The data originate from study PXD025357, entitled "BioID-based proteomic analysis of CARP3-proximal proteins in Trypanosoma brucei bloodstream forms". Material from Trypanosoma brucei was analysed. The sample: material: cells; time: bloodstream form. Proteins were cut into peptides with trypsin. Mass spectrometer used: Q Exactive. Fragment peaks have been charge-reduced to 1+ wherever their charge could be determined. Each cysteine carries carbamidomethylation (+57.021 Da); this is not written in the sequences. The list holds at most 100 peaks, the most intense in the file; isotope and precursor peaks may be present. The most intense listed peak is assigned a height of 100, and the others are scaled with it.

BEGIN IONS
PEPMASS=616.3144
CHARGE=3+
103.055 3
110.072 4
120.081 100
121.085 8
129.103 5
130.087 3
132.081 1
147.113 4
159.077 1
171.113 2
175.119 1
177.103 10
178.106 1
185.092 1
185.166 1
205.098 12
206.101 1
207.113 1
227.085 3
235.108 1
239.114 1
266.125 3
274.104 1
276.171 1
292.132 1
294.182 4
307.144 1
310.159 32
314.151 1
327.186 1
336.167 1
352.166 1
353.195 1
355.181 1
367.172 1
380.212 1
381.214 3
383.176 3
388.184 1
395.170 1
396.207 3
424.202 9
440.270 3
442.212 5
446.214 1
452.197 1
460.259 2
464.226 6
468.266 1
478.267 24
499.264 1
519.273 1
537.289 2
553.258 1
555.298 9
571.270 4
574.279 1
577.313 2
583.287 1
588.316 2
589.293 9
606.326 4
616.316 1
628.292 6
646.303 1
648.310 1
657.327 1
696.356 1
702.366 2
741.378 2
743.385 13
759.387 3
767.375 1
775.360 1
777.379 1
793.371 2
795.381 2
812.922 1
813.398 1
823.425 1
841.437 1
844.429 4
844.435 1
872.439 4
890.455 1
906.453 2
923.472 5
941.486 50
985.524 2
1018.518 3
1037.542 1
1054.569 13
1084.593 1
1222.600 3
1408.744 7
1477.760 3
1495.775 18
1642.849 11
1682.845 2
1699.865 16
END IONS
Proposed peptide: FGFSK[Biotin]LPTHQPSFK [probable, 90%]
Mods: biotinylation on K5
Molecular formula: C88H127N21O21S
Theoretical neutral mass: 1845.9236 Da
Error: -1.2 ppm
Intensity explained: 80%
Backbone bonds with an ion: 13 of 13
From protein: Cilia- and flagella-associated protein 36 (Tb10.70.1130, Q38B23)
Position in protein: 318-331
Species: Trypanosoma brucei
Observed mass: 1845.921 Da
Interpreted peaks: 110.072 Imm-H | 120.081 Imm-F | 121.085 Imm-F M+1 | 129.103 y1-H2O | 130.087 y1-NH3 | 147.113 y1 | 177.103 a2 | 178.106 a2 M+1 | 185.092 internal PS | 205.098 b2 | 206.101 b2 M+1 | 207.113 internal FS-CO | 235.108 internal FS | 239.114 internal TH | 266.125 internal HQ | 276.171 y2-H2O | 292.132 internal GFS | 294.182 y2 | 336.167 internal PTH | 352.166 b3 | 367.172 internal THQ | 381.214 y3 | 388.184 b5-H2O^2 | 424.202 internal SK[Biotin]-H2O | 440.270 internal K[Biotin]L-CO | 442.212 internal SK[Biotin] | 460.259 y4-H2O | 464.226 internal PTHQ | 468.266 internal K[Biotin]L | 478.267 y4 | 499.264 y11^3 | 519.273 y9-NH3^2 | 537.289 internal SK[Biotin]L-H2O | 555.298 internal SK[Biotin]L | 588.316 y5-H2O | 589.293 y5-NH3 | 606.326 y5 | 616.316 prec^3 | 646.303 internal GFSK[Biotin] | 648.310 internal PTHQPS | 696.356 y10-NH3^2 | 702.366 internal FSK[Biotin]L | 743.385 y6 | 775.360 b5-H2O | 777.379 b12^2 | 793.371 b5 | 812.922 y12-H2O^2 | 841.437 y13-H2O^2 | 844.429 y7 | 906.453 b6 | 923.472 y8-H2O | 941.486 y8 | 1037.542 y9-NH3 | 1054.569 y9 | 1408.744 y10 | 1477.760 y11-H2O | 1495.775 y11 | 1642.849 y12 | 1699.865 y13